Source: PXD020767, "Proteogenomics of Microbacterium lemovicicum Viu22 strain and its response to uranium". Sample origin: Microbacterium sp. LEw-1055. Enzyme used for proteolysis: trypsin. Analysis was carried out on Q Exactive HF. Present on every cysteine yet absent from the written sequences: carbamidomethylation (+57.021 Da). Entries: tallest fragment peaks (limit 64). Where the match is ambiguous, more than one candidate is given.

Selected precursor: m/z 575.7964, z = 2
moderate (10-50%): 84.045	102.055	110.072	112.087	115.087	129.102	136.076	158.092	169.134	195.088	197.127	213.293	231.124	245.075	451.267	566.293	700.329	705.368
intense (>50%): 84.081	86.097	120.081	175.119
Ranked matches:
1. EDALRDIYR, 99%
PTMs: none
Molecular formula: C49H79N15O17
Theoretical neutral mass: 1149.5778 Da
Mass error: +0.4 ppm
Peak labels: 175.119 (y1) | 451.267 (y3) | 566.293 (y4) | 245.075 (b2) | 700.329 (b6) | 158.092 (y1-NH3) | 705.368 (y5-NH3) | 102.055 (a1) | 84.045 (immonium E-H2O) | 86.097 (immonium L/I) | 112.087 (immonium R-NH3) | 136.076 (immonium Y)